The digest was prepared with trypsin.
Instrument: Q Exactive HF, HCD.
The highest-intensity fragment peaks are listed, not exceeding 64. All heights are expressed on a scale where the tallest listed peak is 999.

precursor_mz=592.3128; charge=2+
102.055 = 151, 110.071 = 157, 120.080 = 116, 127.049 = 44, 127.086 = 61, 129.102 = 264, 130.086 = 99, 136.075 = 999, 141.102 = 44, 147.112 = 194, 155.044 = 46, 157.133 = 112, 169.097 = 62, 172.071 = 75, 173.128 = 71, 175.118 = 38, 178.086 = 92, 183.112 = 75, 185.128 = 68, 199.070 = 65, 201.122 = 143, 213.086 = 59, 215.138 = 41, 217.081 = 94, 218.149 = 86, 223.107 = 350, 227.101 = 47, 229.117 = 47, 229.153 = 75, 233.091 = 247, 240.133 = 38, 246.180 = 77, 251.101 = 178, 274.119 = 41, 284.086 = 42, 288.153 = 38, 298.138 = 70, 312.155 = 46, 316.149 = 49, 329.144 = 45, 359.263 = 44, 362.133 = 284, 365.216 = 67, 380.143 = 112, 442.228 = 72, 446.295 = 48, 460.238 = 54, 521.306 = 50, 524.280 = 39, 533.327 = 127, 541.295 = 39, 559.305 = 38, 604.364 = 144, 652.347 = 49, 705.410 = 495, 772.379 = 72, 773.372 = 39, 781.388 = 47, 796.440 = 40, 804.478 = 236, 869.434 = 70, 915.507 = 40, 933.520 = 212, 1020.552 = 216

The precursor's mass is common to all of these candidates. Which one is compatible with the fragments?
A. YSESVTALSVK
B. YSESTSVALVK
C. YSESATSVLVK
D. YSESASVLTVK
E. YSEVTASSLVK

Pick E, YSEVTASSLVK. Matches among the b and y ions: 8 for A, 8 for B, 8 for C, 7 for D and 12 for E.

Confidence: 0.99
Explained peaks: imm. Y = 136.075, y7+ = 705.410, a2+ = 223.107, b3-H2O+ = 362.133, y1-H2O+ = 129.102, b2-H2O+ = 233.091, y8+ = 804.478, y10+ = 1020.552, y9+ = 933.520, y1+ = 147.112, b2+ = 251.101, imm. E = 102.055, y6+ = 604.364, internal VT = 201.122, y5+ = 533.327, b3+ = 380.143, y1-NH3+ = 130.086, internal SE = 217.081, y2+ = 246.180, internal VT-H2O = 183.112, y2-NH3+ = 229.153, internal VT-CO = 173.128, internal SEV-H2O = 298.138, internal SE-H2O = 199.070, internal SEV = 316.149, y4+ = 446.295, internal EV = 229.117, y3+ = 359.263, y9-H2O+ = 915.507, internal SSL = 288.153